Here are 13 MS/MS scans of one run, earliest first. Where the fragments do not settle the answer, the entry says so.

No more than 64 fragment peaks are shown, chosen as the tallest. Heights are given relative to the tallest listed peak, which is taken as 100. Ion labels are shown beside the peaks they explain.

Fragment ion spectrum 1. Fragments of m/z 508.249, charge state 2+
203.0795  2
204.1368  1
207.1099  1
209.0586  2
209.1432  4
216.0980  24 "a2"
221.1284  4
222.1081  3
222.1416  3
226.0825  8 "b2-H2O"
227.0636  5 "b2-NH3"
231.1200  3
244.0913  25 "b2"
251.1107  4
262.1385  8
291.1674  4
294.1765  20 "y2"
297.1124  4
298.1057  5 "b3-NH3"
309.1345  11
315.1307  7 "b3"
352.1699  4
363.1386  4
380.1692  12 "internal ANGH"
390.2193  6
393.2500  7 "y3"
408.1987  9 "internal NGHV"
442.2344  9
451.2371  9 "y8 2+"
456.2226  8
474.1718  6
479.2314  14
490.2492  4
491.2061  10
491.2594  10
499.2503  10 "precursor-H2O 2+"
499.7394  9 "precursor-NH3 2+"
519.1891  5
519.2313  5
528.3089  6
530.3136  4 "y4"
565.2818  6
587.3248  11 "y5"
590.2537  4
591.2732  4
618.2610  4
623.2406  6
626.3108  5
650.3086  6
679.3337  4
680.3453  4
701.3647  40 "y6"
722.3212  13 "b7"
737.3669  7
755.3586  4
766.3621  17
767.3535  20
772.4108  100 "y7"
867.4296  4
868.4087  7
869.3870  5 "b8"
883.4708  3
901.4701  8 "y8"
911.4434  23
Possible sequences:
1) NEANGHVFK, confident

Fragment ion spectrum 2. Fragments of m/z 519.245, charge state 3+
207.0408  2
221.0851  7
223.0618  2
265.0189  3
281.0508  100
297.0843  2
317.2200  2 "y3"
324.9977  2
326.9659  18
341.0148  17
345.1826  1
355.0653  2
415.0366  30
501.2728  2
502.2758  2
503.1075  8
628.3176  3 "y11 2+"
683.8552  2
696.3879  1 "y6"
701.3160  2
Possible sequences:
1) GDQGNQLM[+15.9949]HQNAVK, tentative

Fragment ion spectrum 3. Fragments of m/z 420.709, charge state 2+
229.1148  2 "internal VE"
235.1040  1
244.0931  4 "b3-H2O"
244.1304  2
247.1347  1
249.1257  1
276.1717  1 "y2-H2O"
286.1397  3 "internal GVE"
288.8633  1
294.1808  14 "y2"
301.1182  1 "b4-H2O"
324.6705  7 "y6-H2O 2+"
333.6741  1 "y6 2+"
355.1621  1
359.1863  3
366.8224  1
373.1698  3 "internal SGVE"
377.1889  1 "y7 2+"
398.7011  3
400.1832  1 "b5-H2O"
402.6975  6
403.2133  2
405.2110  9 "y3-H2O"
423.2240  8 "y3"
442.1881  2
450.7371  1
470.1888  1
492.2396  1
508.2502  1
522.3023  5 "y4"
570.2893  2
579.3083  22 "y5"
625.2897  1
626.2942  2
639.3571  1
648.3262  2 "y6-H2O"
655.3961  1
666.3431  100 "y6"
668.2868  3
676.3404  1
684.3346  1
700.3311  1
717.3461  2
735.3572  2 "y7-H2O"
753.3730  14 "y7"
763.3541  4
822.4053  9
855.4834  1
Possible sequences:
1) SSSGVEFK, confident

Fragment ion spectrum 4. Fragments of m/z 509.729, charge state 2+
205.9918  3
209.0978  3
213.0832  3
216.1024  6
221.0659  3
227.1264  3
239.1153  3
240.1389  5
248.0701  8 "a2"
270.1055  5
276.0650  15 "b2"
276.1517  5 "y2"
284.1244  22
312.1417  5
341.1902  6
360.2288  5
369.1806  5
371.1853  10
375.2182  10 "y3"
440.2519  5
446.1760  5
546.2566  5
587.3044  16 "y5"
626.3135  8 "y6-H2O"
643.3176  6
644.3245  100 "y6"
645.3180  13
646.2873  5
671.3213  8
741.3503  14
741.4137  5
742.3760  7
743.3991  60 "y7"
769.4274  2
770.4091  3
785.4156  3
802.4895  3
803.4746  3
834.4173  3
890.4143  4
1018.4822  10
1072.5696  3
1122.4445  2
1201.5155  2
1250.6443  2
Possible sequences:
1) DC[+57.0215]VGPDVEK, confident

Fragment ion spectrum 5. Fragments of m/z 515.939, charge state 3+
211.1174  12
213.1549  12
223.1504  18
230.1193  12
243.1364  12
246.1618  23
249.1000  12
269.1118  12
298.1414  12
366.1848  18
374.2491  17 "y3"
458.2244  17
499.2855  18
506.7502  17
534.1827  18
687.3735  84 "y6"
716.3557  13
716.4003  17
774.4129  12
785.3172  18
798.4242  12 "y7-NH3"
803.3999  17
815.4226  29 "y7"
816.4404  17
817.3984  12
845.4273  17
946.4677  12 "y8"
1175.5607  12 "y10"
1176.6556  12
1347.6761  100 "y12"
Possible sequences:
1) VVATTQMQPTDARK, fairly confident

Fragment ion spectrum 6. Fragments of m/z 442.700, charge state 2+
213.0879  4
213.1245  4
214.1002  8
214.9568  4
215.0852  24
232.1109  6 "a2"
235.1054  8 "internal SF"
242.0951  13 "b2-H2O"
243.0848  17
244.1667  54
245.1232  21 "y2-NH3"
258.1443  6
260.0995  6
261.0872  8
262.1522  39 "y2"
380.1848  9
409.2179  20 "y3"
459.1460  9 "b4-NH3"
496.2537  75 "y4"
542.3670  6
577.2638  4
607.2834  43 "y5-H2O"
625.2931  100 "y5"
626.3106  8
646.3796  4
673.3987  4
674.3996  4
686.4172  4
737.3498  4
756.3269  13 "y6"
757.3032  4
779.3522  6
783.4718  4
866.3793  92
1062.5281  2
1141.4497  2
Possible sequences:
1) QMESFSR, confident

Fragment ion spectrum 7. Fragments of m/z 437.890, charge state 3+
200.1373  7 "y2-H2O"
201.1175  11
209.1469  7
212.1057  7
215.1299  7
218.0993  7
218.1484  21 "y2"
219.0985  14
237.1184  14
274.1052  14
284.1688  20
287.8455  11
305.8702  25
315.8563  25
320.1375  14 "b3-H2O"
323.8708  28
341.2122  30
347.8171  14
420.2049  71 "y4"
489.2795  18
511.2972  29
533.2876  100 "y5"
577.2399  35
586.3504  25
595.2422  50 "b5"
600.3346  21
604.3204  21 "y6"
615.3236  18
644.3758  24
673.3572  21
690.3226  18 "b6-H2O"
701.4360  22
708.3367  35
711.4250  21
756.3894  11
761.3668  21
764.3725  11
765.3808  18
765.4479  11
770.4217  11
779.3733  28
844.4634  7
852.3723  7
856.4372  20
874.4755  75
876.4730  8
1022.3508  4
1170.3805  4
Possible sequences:
1) EAHEQLAISDAK, fairly confident

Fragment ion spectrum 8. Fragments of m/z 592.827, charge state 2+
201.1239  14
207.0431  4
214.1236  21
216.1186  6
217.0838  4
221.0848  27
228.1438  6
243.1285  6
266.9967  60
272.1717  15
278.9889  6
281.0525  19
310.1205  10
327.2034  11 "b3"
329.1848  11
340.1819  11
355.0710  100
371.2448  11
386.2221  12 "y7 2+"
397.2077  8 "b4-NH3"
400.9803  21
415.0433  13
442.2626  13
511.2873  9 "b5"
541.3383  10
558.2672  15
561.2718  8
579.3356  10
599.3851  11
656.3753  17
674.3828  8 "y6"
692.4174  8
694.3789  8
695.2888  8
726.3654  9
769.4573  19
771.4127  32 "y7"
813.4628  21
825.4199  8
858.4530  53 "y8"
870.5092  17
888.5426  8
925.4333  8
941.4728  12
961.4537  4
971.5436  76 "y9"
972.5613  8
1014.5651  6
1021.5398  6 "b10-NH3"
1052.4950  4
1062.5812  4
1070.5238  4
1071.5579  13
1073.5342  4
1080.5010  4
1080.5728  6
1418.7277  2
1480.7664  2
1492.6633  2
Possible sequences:
1) NVISPLEGEVK, fairly confident

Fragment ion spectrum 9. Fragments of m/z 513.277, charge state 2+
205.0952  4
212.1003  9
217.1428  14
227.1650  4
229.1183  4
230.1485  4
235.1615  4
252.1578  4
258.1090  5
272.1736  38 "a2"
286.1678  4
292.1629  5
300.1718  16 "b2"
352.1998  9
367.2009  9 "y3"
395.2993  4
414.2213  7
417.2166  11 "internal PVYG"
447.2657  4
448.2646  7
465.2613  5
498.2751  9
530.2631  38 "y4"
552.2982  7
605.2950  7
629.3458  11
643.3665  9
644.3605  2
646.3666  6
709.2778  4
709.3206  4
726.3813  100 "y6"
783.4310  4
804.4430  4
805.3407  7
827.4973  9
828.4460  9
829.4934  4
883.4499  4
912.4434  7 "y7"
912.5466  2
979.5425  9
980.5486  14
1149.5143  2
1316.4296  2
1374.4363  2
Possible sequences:
1) LWPVYGYK, fairly confident

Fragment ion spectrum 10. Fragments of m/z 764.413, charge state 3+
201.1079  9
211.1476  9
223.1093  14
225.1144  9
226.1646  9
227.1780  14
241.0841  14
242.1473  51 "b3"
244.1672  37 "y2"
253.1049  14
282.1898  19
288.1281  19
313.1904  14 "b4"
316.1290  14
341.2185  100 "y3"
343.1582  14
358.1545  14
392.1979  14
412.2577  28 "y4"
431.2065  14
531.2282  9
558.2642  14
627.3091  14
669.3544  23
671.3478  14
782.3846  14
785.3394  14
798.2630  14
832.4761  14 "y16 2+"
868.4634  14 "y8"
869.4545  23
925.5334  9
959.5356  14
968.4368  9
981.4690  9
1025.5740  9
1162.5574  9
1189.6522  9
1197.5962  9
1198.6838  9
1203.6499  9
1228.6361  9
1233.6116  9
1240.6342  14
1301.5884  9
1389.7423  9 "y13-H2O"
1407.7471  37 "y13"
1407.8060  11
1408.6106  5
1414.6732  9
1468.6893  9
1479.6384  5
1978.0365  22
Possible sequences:
1) AAVAWEAGKPLSIEEVEVAPPK, fairly confident

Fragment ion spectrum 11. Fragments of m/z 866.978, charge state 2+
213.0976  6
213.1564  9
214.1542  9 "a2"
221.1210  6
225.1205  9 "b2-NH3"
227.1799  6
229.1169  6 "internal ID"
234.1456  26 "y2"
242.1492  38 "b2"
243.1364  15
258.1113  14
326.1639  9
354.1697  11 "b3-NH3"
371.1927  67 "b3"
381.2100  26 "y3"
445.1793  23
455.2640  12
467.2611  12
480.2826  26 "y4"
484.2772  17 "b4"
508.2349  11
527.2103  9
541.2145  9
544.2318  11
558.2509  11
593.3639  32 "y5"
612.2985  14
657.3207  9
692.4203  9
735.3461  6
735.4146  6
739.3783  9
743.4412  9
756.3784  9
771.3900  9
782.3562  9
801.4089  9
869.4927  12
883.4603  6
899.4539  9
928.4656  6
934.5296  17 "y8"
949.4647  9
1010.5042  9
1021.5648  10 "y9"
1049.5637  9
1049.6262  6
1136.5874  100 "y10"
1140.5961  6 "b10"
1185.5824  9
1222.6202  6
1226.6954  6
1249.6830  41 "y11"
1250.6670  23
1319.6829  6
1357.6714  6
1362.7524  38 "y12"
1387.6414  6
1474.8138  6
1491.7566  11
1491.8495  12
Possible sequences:
1) IQELIDSNQVLVFSK, confident

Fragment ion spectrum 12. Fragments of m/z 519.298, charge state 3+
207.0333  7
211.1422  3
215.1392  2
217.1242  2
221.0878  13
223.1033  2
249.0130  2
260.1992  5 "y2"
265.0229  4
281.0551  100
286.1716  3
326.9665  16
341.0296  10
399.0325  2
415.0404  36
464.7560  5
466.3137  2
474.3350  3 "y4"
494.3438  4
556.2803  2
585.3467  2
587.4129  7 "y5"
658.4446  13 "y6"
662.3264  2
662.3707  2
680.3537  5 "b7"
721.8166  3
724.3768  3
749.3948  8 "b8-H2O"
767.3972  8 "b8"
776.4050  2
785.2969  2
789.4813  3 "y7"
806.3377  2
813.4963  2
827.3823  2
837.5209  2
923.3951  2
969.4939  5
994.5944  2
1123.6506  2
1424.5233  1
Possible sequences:
1) SPPLVEGSMALTILK, fairly confident

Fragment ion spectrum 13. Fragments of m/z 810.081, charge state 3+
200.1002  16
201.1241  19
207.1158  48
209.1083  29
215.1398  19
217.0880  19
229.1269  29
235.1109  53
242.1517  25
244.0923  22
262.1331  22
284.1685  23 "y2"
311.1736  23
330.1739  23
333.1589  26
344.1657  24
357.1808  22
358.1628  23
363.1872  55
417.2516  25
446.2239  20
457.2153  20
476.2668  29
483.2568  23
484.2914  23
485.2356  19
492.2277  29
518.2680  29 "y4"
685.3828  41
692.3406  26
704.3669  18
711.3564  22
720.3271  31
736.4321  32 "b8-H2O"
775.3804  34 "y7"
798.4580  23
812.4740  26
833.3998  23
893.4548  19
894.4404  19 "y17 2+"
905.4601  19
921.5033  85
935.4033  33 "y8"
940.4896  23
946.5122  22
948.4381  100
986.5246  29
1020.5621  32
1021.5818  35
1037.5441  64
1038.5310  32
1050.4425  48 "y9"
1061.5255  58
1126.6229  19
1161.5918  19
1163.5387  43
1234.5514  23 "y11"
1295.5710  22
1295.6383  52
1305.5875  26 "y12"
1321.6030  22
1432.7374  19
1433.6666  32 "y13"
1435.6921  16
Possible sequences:
1) IGIASQALGIAQAALDC[+57.0215]AADYAHK, fairly confident

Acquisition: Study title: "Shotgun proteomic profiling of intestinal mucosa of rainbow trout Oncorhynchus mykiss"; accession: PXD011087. Sampled organism(s): Oncorhynchus mykiss. The sample: material: posterior intestinal mucosa; treatment: Yersinia ruckeri biotype 1 (CSF007-82) bath exposure; time: 3 days post exposure; extract: FASP tryptic digest. Digestion protease: trypsin. MS instrument: TripleTOF 5600.